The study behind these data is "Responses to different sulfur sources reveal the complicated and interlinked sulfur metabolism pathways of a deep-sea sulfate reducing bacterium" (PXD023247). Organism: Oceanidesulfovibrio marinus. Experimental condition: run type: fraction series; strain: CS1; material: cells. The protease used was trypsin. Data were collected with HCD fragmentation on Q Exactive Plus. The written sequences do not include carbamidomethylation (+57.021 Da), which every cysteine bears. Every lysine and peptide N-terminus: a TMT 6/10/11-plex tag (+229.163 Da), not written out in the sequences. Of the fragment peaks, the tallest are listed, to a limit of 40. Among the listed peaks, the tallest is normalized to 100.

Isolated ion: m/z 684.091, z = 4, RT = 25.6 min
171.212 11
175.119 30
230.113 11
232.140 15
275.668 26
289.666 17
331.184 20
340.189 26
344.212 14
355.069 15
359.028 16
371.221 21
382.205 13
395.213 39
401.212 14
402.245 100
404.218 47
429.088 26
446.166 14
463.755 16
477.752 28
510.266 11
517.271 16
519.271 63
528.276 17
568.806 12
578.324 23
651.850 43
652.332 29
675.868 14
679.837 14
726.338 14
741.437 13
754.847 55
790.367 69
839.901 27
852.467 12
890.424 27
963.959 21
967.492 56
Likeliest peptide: NPHTQFTVAGGCTNYDALRPER, high
Elemental formula: C114[13C]4H182N35[15N]O37S | Monoisotopic mass: 2732.3292 Da | Measured neutral mass: 2732.335 Da
What each peak is:
171.212 11 unassigned
175.119 30 y1
230.113 11 int TQ
232.140 15 unassigned
275.668 26 unassigned
289.666 17 b3++
331.184 20 b4-H2O++
340.189 26 b4++
344.212 14 b1
355.069 15 unassigned
359.028 16 unassigned
371.221 21 y6++
382.205 13 unassigned
395.213 39 b5-H2O++
401.212 14 y3
402.245 100 unassigned
404.218 47 b5++
429.088 26 unassigned
446.166 14 unassigned
463.755 16 unassigned
477.752 28 b6++
510.266 11 y8++
517.271 16 unassigned
519.271 63 b7-H2O++
528.276 17 b7++
568.806 12 b8-H2O++
578.324 23 b3
651.850 43 unassigned
652.332 29 unassigned
675.868 14 unassigned
679.837 14 precursor-NH3++++
726.338 14 y12++
741.437 13 y6
754.847 55 y13++
790.367 69 y14++
839.901 27 y15++
852.467 12 unassigned
890.424 27 y16++
963.959 21 y17++
967.492 56 unassigned